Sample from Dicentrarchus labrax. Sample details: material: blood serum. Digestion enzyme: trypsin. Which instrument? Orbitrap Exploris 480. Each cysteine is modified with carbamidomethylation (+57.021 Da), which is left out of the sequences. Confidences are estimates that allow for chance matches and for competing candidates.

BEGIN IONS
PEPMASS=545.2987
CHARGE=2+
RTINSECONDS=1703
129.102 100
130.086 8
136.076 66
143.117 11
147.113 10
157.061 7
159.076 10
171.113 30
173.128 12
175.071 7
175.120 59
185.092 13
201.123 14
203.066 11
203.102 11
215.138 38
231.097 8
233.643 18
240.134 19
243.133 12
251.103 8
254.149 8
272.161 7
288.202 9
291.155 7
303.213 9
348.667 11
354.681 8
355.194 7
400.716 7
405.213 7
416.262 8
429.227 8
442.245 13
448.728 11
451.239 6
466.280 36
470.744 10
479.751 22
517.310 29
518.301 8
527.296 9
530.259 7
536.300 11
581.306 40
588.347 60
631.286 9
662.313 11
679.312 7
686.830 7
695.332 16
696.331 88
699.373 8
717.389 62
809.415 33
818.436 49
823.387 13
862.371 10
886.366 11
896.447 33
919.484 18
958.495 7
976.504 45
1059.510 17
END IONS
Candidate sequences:
* LGTTQ[Deamidated]ATQLR	near certain, 99%
Molecular formula: C45H80N14O17
Mass error: +0.2 ppm
Share of listed intensity explained: 35%
Backbone bonds with an ion: 9 of 9
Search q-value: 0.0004
Protein: B30.2/SPRY domain-containing protein (si:ch211-14a17.10, A0A8P4GA14)
Organism: Dicentrarchus labrax
Neutral mass: 1088.583 Da
Order not fixed by the main ion series: none
Fragment ions:
143.117,a2
171.113,b2
175.120,y1
254.149,b3-H2O
272.161,b3
288.202,y2
355.194,b4-H2O
400.716,y7-H2O 2+
416.262,y3
451.239,y8-H2O 2+
479.751,y9-H2O 2+
517.310,y4
588.347,y5
699.373,y6-H2O
717.389,y6
818.436,y7
919.484,y8
958.495,y9-H2O
976.504,y9